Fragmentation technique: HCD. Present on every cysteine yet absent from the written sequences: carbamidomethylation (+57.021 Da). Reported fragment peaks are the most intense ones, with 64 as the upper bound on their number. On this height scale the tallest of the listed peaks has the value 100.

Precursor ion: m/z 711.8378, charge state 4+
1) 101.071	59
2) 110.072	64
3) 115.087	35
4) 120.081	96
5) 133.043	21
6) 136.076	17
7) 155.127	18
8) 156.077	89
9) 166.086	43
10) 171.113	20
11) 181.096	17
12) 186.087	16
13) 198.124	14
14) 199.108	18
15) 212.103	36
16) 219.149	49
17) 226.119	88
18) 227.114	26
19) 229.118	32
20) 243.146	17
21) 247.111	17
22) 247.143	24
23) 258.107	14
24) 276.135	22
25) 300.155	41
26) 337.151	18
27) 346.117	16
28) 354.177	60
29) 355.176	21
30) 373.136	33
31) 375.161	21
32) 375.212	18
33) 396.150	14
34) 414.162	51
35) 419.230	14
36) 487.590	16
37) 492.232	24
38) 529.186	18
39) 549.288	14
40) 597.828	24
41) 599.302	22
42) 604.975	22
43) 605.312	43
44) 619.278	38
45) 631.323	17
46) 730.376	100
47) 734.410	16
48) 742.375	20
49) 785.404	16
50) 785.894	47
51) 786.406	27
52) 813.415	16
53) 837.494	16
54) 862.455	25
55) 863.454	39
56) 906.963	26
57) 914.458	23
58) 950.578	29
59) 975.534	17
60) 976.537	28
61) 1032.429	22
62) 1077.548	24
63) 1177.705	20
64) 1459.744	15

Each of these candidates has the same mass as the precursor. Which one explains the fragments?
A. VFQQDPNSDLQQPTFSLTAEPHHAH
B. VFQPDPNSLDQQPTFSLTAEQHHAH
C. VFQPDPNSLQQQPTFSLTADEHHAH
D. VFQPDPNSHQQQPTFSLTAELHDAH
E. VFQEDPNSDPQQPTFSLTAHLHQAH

E, peptide VFQEDPNSDPQQPTFSLTAHLHQAH.

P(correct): 99%
Ions assigned: Q immonium = 101.071; H immonium = 110.072; F immonium = 120.081; y1 = 156.077; internal PT-CO = 171.113; internal PT-H2O = 181.096; internal PQ-CO = 198.124; internal PT = 199.108; internal PN = 212.103; a2 = 219.149; internal PQ = 226.119; y2 = 227.114; b2 = 247.143; internal QE = 258.107; internal FQ = 276.135; internal PQQ = 354.177; y3 = 355.176; internal QED = 373.136; internal DPNS = 414.162; y4 = 492.232; y16^3 = 604.975; y5 = 605.312; b5 = 619.278; y11^2 = 631.323; y13^2 = 730.376; y6 = 742.375; y14-H2O^2 = 785.404; y14-NH3^2 = 785.894; y7 = 813.415; y16^2 = 906.963; y8 = 914.458; b9 = 1032.429; y13 = 1459.744